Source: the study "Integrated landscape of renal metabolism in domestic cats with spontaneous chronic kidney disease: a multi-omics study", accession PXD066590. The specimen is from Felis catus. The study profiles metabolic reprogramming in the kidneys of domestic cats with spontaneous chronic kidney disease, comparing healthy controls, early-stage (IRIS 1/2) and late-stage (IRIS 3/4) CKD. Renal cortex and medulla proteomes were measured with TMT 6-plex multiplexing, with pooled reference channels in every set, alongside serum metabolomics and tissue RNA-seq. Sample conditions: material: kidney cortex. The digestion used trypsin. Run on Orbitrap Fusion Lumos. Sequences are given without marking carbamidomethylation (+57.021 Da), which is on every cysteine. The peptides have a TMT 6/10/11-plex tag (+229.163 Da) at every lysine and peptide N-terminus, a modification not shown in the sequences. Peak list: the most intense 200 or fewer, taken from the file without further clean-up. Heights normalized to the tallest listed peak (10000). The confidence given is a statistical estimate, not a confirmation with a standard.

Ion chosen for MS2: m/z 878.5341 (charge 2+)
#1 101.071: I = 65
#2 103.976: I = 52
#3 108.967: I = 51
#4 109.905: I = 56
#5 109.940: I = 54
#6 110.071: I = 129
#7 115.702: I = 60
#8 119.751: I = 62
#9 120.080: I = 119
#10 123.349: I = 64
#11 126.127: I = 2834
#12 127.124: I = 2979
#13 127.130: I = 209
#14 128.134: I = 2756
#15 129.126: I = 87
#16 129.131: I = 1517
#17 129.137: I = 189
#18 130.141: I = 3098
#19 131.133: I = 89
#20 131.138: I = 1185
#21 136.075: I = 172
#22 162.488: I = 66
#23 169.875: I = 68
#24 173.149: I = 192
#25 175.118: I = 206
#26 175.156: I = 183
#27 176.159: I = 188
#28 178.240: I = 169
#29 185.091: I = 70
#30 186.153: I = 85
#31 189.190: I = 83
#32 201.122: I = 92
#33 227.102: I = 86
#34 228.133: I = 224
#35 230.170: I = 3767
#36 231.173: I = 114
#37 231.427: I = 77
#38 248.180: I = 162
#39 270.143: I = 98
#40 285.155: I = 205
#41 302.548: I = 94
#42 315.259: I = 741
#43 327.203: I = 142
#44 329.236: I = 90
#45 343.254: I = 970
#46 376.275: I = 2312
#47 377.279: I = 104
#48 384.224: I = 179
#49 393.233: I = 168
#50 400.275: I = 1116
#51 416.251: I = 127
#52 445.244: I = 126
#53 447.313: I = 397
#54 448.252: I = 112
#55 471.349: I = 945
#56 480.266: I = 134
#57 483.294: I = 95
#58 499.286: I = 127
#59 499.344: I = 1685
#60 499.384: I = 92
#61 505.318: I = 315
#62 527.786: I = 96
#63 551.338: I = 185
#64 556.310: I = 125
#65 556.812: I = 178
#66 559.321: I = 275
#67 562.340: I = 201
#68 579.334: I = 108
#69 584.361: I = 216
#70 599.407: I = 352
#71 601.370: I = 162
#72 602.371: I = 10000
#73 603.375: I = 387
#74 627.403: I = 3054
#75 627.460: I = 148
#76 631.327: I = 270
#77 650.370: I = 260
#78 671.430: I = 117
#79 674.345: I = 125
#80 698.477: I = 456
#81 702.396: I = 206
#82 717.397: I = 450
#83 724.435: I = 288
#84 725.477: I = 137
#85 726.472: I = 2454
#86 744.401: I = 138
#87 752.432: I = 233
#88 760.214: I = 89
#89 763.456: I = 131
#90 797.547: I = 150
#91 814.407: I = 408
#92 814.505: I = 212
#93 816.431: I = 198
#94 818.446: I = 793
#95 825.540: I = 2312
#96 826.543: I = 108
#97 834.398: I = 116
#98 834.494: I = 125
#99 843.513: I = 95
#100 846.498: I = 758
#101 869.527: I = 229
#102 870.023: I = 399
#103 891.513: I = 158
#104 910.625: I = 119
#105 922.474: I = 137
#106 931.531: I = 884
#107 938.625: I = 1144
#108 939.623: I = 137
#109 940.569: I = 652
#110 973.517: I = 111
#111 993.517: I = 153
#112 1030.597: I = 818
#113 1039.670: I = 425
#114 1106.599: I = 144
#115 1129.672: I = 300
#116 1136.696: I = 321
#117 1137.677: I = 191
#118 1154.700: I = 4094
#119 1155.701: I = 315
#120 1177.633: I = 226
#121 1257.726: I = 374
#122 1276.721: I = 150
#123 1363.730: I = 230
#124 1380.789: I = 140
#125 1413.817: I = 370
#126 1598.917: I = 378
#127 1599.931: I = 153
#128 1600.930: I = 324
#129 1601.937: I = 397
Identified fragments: immonium Q at 101.071, reporter ion at 126.127, reporter ion at 127.124, reporter ion at 127.130, reporter ion at 128.134, reporter ion at 129.126, reporter ion at 129.131, reporter ion at 129.137, reporter ion at 130.141, reporter ion at 131.133, reporter ion at 131.138, int PE at 227.102, int VQ at 228.133, intact tag at 230.170, intact tag 13C at 231.173, int GVQ at 285.155, a_1 at 315.259, int VQV at 327.203, b_1 at 343.254, y_1 at 376.275, y_1 13C at 377.279, int GVQV at 384.224, b_2 at 400.275, a_3 at 471.349, b_3 at 499.344, y_2 at 505.318, y_3-18 at 584.361, a_4 at 599.407, y_3 at 602.371, y_3 13C at 603.375, b_4 at 627.403, a_5 at 698.477, y_4 at 717.397, b_5 at 726.472, a_6 at 797.547, y_5 at 818.446, b_6 at 825.540, b_6 13C at 826.543, precursor-18^2+ at 869.527, precursor-17^2+ at 870.023, a_7 at 910.625, y_6 at 931.531, b_7 at 938.625, b_7 13C at 939.623, y_7 at 1030.597, b_8 at 1039.670, y_8 at 1129.672, b_9-18 at 1136.696, b_9-17 at 1137.677, b_9 at 1154.700, b_9 13C at 1155.701, y_9 at 1257.726, b_11 at 1380.789, y_11 at 1413.817
Peptide: LGVQVVITDPEK
Confidence in the match: confident, 99%
PTMs: only the fixed ones
Elemental formula: C74[13C]8H140N16[15N]2O23
Precursor mass error: -0.6 ppm
Share of listed intensity explained: 82%
Bonds covered: 11 of 11
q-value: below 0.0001
Source protein: T-complex protein 1 subunit alpha (TCP1, A0ABI7Z4U7)
Protein positions: 262-273
Observed mass: 1755.054 Da